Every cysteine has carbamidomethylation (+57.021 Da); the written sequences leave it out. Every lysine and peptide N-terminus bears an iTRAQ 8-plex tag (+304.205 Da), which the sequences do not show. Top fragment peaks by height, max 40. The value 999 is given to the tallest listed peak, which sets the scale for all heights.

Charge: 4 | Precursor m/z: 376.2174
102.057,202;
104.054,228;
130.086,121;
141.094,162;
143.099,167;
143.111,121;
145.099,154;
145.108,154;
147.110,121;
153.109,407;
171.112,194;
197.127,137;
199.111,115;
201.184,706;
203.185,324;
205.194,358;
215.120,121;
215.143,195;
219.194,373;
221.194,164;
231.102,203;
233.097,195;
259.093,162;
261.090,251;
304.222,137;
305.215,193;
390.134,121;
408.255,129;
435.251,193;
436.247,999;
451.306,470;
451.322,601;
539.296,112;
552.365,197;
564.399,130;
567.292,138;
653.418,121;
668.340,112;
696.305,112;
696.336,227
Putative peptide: MMEEILK
Confidence: 0.99
Could also be: -
Mods: only the fixed ones
Chemical formula: C52[13C]14H116N14[15N]2O18S2
Calculated monoisotopic mass: 1500.8505 Da
Bonds covered: 5 of 6
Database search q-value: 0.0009
Species: Felis catus
Labelled peaks:
102.057,202 = n/a;
104.054,228 = imm M;
130.086,121 = n/a;
141.094,162 = n/a;
143.099,167 = n/a;
143.111,121 = n/a;
145.099,154 = n/a;
145.108,154 = n/a;
147.110,121 = n/a;
153.109,407 = n/a;
171.112,194 = n/a;
197.127,137 = n/a;
199.111,115 = n/a;
201.184,706 = n/a;
203.185,324 = n/a;
205.194,358 = n/a;
215.120,121 = n/a;
215.143,195 = n/a;
219.194,373 = n/a;
221.194,164 = n/a;
231.102,203 = n/a;
233.097,195 = n/a;
259.093,162 = n/a;
261.090,251 = n/a;
304.222,137 = n/a;
305.215,193 = n/a;
390.134,121 = int. MEE;
408.255,129 = a1;
435.251,193 = n/a;
436.247,999 = b1;
451.306,470 = n/a;
451.322,601 = y1;
539.296,112 = a2;
552.365,197 = n/a;
564.399,130 = y2;
567.292,138 = b2;
653.418,121 = n/a;
668.340,112 = a3;
696.305,112 = n/a;
696.336,227 = b3

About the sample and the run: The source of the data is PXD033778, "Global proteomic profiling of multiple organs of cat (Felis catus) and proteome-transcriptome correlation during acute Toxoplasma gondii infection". This sample is of Felis catus origin. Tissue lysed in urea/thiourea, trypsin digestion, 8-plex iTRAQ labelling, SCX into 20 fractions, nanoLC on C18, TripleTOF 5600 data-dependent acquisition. The digestion used trypsin. The data come from TripleTOF 5600.